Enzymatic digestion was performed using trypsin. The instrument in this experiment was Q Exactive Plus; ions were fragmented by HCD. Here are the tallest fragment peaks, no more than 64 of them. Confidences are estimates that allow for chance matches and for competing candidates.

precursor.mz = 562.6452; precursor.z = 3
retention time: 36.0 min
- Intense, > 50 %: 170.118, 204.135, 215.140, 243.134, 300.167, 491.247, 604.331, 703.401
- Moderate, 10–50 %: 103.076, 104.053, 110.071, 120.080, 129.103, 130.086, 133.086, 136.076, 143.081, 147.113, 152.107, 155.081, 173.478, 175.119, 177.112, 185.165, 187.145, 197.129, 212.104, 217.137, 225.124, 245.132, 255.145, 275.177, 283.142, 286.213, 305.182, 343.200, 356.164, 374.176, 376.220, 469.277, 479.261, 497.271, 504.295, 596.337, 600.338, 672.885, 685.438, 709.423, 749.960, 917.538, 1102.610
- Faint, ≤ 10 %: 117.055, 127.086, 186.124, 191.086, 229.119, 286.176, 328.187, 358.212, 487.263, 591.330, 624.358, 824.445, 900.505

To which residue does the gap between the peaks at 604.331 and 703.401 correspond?
With a residue mass of 99.068, valine (V) matches the gap of 99.070.

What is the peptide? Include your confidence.
ELMIPGGAK[+86.0368]VIDATGK
How sure: 90%

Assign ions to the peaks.
imm M: 104.053
internal PG-CO: 127.086
y1-H2O: 129.103
y1-NH3: 130.086
y1: 147.113
internal PG: 155.081
y2-H2O: 186.124
y2: 204.135
internal PGG: 212.104
a2: 215.140
internal LM-CO: 217.137
b2-H2O: 225.124
internal ID: 229.119
b2: 243.134
internal LM: 245.132
internal PGGA: 283.142
internal AK[+86.0368]: 286.176
y3: 305.182
internal VID: 328.187
y7-H2O^2: 343.200
b3-H2O: 356.164
y4-H2O: 358.212
b3: 374.176
y4: 376.220
b4: 487.263
y5: 491.247
internal PGGAK[+86.0368]: 497.271
y12-H2O^2: 591.330
internal PGGAK[+86.0368]V: 596.337
y12^2: 600.338
y6: 604.331
y7: 703.401
y8-NH3: 900.505
y8: 917.538
y11: 1102.610

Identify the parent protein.
Dihydropyrimidinase-related protein 5 (Dpysl5, Q9EQF6), residues 41 to 56.

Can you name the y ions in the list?
y1, y2, y3, y4, y5, y6, y7, y8, y11 and y12.

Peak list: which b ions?
b2, b3 and b4.

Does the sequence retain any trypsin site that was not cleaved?
It has none.